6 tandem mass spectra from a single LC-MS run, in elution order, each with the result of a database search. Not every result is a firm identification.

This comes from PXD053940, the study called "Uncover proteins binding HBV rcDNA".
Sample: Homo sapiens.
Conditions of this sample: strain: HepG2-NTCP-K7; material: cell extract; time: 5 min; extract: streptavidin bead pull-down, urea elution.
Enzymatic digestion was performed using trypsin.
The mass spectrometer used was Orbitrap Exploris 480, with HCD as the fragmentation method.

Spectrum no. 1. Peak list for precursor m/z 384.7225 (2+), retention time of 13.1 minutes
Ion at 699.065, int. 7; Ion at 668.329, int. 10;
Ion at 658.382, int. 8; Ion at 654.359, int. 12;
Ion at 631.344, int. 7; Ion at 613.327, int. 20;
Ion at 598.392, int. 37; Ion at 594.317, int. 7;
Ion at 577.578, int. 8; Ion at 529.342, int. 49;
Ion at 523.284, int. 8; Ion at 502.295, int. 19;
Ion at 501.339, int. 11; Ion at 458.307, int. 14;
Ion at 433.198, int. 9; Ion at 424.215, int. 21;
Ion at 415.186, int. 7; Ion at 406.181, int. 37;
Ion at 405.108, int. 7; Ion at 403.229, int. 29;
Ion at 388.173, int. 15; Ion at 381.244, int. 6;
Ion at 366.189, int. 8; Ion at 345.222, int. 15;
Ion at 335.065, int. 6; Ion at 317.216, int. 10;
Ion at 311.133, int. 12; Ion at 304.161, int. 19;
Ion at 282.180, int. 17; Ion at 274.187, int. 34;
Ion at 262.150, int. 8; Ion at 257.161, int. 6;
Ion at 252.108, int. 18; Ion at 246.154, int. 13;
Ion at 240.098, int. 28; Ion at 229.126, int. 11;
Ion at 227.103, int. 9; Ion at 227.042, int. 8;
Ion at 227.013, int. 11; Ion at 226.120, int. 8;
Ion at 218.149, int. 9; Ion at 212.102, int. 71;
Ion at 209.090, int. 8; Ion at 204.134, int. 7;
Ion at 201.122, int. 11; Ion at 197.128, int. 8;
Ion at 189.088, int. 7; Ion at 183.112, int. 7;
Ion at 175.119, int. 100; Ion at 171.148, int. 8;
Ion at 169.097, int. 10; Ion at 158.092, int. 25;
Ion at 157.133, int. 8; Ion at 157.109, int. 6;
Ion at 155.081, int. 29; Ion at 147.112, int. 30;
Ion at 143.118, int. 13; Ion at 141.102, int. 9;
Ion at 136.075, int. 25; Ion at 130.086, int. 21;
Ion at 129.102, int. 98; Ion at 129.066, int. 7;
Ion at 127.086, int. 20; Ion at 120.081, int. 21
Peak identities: y1-H2O at 157.109, y1-NH3 at 158.092, y1 at 175.119, a2 at 212.102, y2-NH3 at 229.126, b2 at 240.098, y2 at 246.154, b3 at 311.133, y3 at 345.222, b4 at 424.215, y4 at 458.307, b5 at 523.284, y5 at 529.342, b6 at 594.317
ID: QE(-18.01)ALVAR
Confidence in the match: 0.75

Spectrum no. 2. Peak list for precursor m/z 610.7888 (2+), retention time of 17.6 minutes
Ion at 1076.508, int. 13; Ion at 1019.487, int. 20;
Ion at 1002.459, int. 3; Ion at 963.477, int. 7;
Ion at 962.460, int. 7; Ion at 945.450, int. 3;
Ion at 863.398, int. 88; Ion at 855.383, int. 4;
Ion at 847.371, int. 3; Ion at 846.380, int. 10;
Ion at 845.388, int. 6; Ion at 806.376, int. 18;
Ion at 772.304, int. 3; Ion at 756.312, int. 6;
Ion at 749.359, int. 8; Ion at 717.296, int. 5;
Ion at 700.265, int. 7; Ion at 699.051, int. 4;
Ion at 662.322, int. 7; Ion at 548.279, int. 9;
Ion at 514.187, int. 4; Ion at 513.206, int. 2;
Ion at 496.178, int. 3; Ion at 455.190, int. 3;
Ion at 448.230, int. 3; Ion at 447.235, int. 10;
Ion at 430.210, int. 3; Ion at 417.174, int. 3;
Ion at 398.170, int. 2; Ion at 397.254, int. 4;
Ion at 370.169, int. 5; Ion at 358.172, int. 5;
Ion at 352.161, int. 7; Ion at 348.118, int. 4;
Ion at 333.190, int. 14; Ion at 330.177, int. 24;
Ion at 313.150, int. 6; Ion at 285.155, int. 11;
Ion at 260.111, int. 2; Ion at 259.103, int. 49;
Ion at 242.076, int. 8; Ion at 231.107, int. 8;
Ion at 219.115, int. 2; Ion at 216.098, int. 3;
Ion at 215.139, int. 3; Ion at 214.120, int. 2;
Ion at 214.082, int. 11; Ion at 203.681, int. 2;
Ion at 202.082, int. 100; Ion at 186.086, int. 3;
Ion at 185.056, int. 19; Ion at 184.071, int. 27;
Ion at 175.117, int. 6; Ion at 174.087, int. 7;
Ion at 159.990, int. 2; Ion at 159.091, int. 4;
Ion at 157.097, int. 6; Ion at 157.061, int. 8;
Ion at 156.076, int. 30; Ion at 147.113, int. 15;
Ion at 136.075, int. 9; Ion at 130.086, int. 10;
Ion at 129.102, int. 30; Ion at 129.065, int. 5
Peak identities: y1-H2O at 129.102, y1-NH3 at 130.086, y1 at 147.113, internal GV at 157.097, immonium W at 159.091, a2 at 174.087, b2-H2O at 184.071, b2 at 202.082, internal GGV at 214.120, internal NT at 216.098, a3 at 231.107, b3 at 259.103, a4 at 330.177, y2 at 333.190, b4 at 358.172, internal SNTN at 417.174, y3-NH3 at 430.210, y3 at 447.235, y4 at 548.279, y5 at 662.322, y6 at 749.359, y7 at 806.376, y8-H2O at 845.388, y8-NH3 at 846.380, y8 at 863.398, y9-NH3 at 945.450, y9 at 962.460, y10-NH3 at 1002.459, y10 at 1019.487, y11 at 1076.508
ID: (+57.02)-SGGVGGSNTNWK
Confidence in the match: 0.85

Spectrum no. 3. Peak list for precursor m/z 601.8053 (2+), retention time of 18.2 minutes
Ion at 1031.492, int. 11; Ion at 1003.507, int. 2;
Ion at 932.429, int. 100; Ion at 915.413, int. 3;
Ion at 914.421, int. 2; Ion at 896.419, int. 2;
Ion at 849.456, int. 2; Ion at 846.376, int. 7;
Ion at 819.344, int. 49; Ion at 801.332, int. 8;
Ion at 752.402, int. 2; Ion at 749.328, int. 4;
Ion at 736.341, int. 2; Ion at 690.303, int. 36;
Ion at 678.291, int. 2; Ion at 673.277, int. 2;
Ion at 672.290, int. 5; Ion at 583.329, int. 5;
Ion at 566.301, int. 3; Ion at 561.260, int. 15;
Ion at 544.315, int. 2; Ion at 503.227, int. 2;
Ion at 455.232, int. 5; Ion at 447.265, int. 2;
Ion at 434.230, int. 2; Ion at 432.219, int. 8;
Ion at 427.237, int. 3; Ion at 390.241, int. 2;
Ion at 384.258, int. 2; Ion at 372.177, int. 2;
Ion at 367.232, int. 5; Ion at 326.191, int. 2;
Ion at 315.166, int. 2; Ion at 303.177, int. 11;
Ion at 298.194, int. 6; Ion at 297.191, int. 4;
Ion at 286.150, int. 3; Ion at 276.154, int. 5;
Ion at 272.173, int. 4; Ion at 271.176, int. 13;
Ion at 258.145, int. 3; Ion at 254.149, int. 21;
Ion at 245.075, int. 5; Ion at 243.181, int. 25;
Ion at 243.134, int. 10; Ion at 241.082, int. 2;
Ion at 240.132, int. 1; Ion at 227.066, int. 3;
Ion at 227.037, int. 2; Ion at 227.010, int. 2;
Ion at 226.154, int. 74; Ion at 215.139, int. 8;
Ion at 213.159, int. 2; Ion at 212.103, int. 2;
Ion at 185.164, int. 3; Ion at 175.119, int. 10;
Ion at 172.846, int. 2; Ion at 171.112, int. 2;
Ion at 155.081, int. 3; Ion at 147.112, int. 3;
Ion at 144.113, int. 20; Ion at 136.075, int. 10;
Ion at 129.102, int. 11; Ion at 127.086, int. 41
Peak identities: a1 at 144.113, y1 at 175.119, internal VL-CO at 185.164, internal VL at 213.159, internal LE-CO at 215.139, internal LE at 243.134, a2 at 243.181, b2-NH3 at 254.149, b2 at 271.176, y2-NH3 at 286.150, y2 at 303.177, b3-NH3 at 367.232, internal LEE at 372.177, b3 at 384.258, y3 at 432.219, y4 at 561.260, y5-H2O at 672.290, y5-NH3 at 673.277, y5 at 690.303, y6-H2O at 801.332, y6 at 819.344, y7-H2O at 914.421, y7 at 932.429, y8 at 1031.492
ID: K(+43.01)VLEEEEQR
Confidence in the match: 0.85

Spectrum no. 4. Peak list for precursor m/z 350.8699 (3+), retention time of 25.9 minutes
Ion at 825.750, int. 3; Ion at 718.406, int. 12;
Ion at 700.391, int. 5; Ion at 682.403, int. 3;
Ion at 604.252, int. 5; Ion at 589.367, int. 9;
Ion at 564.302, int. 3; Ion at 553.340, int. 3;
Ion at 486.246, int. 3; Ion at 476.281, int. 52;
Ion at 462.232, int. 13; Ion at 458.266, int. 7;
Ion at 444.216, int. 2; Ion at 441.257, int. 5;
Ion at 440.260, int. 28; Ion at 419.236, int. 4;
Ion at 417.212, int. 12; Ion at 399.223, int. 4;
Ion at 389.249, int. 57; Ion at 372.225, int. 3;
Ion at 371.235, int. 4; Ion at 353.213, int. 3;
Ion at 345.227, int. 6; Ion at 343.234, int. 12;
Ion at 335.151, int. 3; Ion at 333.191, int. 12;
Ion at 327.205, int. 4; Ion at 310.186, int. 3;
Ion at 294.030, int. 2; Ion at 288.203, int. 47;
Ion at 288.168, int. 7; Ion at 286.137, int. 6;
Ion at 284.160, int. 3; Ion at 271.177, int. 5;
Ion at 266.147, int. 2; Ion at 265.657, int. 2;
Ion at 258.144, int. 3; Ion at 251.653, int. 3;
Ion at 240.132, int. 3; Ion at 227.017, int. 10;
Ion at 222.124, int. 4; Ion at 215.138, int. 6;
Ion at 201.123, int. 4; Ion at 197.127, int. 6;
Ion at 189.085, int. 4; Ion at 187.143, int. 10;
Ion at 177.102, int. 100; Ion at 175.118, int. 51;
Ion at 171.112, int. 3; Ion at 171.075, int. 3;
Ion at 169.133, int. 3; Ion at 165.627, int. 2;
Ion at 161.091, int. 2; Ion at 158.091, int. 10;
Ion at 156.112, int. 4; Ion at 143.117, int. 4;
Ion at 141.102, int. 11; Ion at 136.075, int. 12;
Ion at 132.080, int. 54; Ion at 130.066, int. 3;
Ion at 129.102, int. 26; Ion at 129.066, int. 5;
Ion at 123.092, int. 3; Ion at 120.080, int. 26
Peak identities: immonium F at 120.080, y1-NH3 at 158.091, internal ST-CO at 161.091, internal ST-H2O at 171.075, y1 at 175.118, a1 at 177.102, internal TL-CO at 187.143, internal ST at 189.085, y5(3+) at 197.127, internal LS at 201.123, internal TL at 215.138, internal KE-H2O at 240.132, internal KE at 258.144, y2-NH3 at 271.177, y2 at 288.203, b2 at 333.191, y3-H2O at 371.235, y3-NH3 at 372.225, y3 at 389.249, y4-H2O at 458.266, b3 at 462.232, y4 at 476.281, y5 at 589.367, y6-H2O at 700.391, y6 at 718.406
ID: (+57.02)-FKELSTLR
Confidence in the match: 0.70
Runners-up: FK(+57.02)ELSTLR, probability 0.05
The fragments leave the site open.

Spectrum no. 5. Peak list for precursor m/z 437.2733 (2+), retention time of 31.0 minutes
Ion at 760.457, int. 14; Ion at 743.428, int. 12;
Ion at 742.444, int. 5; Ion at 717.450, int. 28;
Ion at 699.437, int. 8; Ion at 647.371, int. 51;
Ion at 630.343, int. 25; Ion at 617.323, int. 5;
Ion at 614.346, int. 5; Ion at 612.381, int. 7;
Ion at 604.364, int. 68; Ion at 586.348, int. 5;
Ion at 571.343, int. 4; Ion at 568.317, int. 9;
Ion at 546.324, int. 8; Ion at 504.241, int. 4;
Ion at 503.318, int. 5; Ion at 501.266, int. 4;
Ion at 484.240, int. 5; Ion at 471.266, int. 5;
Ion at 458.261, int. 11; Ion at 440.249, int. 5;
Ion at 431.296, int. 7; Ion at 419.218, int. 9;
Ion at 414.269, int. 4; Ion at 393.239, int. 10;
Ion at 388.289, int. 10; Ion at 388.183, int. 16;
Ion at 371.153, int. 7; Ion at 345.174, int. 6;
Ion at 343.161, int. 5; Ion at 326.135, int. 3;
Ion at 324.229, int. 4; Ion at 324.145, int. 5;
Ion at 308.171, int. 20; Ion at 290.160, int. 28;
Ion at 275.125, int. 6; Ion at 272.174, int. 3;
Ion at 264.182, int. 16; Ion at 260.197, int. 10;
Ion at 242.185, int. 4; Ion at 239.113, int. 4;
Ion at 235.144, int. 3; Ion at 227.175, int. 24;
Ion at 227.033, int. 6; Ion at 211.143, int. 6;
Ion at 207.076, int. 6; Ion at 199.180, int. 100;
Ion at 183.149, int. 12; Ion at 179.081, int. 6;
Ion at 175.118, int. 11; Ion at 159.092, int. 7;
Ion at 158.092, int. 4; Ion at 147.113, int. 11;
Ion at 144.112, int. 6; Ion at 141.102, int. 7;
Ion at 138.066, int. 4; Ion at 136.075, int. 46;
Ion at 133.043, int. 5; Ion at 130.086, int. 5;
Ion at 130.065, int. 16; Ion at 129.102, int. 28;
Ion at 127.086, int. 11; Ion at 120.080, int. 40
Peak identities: y1-H2O at 129.102, y1-NH3 at 130.086, y1 at 147.113, a2 at 199.180, b2 at 227.175, y2-H2O at 242.185, y2 at 260.197, internal TDK(+43.01) at 388.183, y3-NH3 at 414.269, y3 at 431.296, internal LTDK(+43.01) at 501.266, y4 at 546.324, b5 at 614.346, y5-NH3 at 630.343, y5 at 647.371, y6-H2O at 742.444, y6-NH3 at 743.428, y6 at 760.457
ID: ILTDK(+43.01)LK
Confidence in the match: 0.90

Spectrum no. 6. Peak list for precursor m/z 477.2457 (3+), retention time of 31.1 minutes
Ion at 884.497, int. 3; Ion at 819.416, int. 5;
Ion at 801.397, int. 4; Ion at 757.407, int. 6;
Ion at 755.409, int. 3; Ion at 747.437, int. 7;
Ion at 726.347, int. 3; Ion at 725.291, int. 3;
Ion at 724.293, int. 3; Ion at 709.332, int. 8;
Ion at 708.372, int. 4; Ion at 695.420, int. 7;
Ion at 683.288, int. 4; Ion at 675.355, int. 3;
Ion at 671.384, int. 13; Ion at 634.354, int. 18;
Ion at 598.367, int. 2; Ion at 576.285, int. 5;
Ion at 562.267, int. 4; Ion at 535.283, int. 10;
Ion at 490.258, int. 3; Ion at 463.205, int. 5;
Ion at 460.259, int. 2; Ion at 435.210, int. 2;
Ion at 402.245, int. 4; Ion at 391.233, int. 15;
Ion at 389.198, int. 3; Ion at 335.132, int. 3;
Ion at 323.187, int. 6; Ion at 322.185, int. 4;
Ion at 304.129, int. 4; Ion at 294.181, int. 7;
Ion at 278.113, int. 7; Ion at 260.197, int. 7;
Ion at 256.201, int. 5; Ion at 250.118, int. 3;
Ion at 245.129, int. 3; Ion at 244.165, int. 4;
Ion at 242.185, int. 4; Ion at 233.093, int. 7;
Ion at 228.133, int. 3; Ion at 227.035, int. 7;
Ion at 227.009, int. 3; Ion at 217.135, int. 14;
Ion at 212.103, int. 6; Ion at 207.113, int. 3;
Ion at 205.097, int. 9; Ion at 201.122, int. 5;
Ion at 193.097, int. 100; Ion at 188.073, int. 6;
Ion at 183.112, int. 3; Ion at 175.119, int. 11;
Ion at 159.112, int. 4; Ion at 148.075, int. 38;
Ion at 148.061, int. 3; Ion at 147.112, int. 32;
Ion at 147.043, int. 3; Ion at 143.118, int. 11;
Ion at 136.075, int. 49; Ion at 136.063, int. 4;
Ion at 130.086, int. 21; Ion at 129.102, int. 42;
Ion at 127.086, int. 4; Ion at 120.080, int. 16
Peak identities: immonium F at 120.080, y1-H2O at 129.102, y1-NH3 at 130.086, immonium Y at 136.075, y1 at 147.112, a1 at 193.097, internal PN at 212.103, internal PF-CO at 217.135, internal PF at 245.129, a2 at 250.118, b2 at 278.113, y2 at 294.181, b3 at 335.132, y3 at 391.233, y4-H2O at 460.259, y5 at 535.283, y6 at 634.354, b6 at 683.288, y7 at 747.437, y8 at 884.497
ID: (+57.02)-YGGPNHIVGSPFK
Confidence in the match: 0.70